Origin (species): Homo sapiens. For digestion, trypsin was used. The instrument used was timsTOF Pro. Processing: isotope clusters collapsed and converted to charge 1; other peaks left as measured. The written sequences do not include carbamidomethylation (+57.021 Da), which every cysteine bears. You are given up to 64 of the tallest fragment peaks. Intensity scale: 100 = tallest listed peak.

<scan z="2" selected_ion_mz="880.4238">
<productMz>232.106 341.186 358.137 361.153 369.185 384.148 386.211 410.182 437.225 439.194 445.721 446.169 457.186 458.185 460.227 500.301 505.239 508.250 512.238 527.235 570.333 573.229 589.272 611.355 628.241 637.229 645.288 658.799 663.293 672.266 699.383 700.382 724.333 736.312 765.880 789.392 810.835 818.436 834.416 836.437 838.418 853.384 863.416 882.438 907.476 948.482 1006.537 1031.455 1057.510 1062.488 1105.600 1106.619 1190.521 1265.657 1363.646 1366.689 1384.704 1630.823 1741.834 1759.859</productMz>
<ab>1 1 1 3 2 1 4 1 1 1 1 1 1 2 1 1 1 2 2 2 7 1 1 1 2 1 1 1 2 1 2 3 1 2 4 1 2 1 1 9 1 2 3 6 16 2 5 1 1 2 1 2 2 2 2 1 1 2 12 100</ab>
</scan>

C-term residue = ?
Arginine, symbol R.

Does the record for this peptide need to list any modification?
No.

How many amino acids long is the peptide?
Number of residues: 15.

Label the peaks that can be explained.
361.15 int(TCV)
369.19 y3-NH3
386.21 y3
445.72 y8-NH3++
570.33 y5
637.23 b5-H2O
699.38 y6
818.44 y7-H2O
836.44 y7
853.38 b7
907.48 y8
1006.54 y9
1105.60 y10
1190.52 b10
1265.66 y11
1366.69 y12
1630.82 y14

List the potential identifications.
ETYTCVVAHEALPNR (prob. 0.99)